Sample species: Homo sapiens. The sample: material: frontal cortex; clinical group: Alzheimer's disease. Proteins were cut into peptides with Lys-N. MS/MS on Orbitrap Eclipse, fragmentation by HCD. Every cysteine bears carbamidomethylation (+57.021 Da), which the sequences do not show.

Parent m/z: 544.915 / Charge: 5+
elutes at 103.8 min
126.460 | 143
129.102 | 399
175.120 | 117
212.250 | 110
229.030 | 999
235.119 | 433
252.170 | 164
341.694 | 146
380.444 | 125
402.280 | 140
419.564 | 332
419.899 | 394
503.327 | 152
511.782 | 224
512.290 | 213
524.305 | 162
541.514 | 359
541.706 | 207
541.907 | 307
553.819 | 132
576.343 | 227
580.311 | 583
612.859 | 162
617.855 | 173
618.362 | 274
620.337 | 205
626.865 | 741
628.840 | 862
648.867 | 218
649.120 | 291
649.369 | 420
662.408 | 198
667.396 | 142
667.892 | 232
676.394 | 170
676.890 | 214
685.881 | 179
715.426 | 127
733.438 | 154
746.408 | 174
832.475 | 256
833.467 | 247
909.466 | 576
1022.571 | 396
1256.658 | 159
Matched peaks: y1 = 175.120; y3 = 402.280; y4 = 503.327; y4 2+ = 252.170; y6 = 746.408; y7 = 909.466; y8 = 1022.571; y8 2+ = 511.782; y9 2+ = 580.311; y10 = 1256.658; y10 2+ = 628.840; y10 3+ = 419.564; y21 3+ = 832.475; b10 2+ = 576.343; b11 2+ = 626.865; b12 2+ = 676.394; y10-NH3 2+ = 620.337; b11-H2O 2+ = 617.855; b11-NH3 2+ = 618.362; b12-H2O 2+ = 667.396; b12-NH3 2+ = 667.892; prec-NH3 5+ = 541.514; PH internal = 235.119; y10 3+ isotope = 419.899; b12 2+ isotope = 676.890
Peptide candidates:
1. KPSLIRDLLDTVLPHLYNETKVR (0.99)
Modifications: none
Calculated monoisotopic mass: 2719.5385 Da
Backbone bonds with an ion: 12 of 22
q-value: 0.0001
Residues the ladder does not order: K1-P2, S3-D10, N18-E19, K21-V22